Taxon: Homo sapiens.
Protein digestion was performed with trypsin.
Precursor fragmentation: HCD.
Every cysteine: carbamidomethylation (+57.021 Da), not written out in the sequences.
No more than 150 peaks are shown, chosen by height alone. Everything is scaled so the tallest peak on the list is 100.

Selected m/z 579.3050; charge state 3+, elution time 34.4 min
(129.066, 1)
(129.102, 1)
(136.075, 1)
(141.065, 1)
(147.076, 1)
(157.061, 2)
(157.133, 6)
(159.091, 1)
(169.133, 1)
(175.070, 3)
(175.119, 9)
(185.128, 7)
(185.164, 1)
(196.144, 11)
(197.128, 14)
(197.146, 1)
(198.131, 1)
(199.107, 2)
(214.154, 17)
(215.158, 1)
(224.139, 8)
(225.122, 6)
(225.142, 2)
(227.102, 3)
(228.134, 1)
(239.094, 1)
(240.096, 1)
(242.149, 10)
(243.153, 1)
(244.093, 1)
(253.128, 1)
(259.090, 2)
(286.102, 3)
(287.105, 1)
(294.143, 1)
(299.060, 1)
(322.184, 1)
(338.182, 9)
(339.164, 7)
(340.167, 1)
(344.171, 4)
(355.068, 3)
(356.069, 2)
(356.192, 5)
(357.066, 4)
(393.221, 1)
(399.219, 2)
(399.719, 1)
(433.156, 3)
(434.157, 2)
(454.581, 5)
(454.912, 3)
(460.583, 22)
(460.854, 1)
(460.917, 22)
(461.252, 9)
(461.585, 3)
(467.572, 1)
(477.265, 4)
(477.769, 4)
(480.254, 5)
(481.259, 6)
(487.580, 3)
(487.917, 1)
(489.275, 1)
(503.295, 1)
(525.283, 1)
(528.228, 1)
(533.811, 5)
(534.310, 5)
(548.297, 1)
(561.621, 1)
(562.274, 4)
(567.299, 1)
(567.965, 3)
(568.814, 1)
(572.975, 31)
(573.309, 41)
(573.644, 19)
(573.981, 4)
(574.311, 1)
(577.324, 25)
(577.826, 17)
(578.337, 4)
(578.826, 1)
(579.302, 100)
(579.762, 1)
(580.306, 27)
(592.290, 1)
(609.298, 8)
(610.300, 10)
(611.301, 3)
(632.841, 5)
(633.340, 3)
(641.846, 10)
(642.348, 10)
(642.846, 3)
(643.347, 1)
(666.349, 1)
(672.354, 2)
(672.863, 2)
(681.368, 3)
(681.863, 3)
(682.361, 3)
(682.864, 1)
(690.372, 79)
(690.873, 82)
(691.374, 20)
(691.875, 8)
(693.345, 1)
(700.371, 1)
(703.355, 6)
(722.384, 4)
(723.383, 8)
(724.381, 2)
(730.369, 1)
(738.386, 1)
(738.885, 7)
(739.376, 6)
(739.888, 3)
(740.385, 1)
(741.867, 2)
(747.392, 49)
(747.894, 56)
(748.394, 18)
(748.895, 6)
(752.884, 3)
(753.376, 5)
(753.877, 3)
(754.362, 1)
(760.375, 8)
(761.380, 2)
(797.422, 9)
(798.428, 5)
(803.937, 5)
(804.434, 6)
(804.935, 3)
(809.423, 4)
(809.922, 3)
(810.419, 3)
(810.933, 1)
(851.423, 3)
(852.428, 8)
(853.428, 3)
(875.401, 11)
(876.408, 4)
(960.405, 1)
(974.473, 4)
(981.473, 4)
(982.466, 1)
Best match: QLNPESIRPGGPGGLSR as its M+1 isotope
Match confidence: 85%
Runners-up: another sequence or form (15%)
Modified residues: none
Source protein: ATP-dependent RNA helicase DHX30 (DHX30, Q7L2E3)
Location: 167-183
Order taken from the database: G11-P12, G13-S16
Labelled peaks:
  175.119 y(1) +R
  489.275 y(5)
  322.184 y(7)^2+ +GP
  700.371 y(8) +G
  797.422 y(9) +P
  399.219 y(9)^2+
  477.265 y(10)^2+ +R
  533.811 y(11)^2+ +I
  577.324 y(12)^2+ +S
  641.846 y(13)^2+ +E
  690.372 y(14)^2+ +P
  460.583 y(14)^3+
  747.392 y(15)^2+ +N
  803.937 y(16)^2+ +L
  242.149 b(2) +QL
  356.192 b(3) +N
  568.814 y(12)-NH3^2+
  632.841 y(13)-H2O^2+
  681.368 y(14)-H2O^2+
  681.863 y(14)-NH3^2+
  738.386 y(15)-H2O^2+
  738.885 y(15)-NH3^2+
  224.139 b(2)-H2O
  225.122 b(2)-NH3
  338.182 b(3)-H2O
  339.164 b(3)-NH3
  214.154 a(2)
  572.975 precursor-H2O^3+
  573.309 precursor-NH3^3+
  199.107 internal-PE-CO
  227.102 internal-PE
  228.134 internal-LN
  215.158 a(2) 13C
  225.142 b(2)-H2O 13C
  243.153 b(2) 13C
  340.167 b(3)-NH3 13C
  399.719 y(9)^2+ 13C
  460.917 y(14)^3+ 13C
  461.252 y(14)^3+ 13C2
  461.585 y(14)^3+ 13C3
  477.769 y(10)^2+ 13C
  534.310 y(11)^2+ 13C
  573.644 precursor-NH3^3+ 13C
  573.981 precursor-NH3^3+ 13C2
  574.311 precursor-NH3^3+ 13C3
  577.826 y(12)^2+ 13C
  633.340 y(13)-H2O^2+ 13C
  642.348 y(13)^2+ 13C
  642.846 y(13)^2+ 13C2
  643.347 y(13)^2+ 13C3
  682.361 y(14)-NH3^2+ 13C
  682.864 y(14)-NH3^2+ 13C2
  690.873 y(14)^2+ 13C
  691.374 y(14)^2+ 13C2
  691.875 y(14)^2+ 13C3
  747.894 y(15)^2+ 13C
  748.394 y(15)^2+ 13C2
  748.895 y(15)^2+ 13C3
  798.428 y(9) 13C
  804.434 y(16)^2+ 13C
  804.935 y(16)^2+ 13C2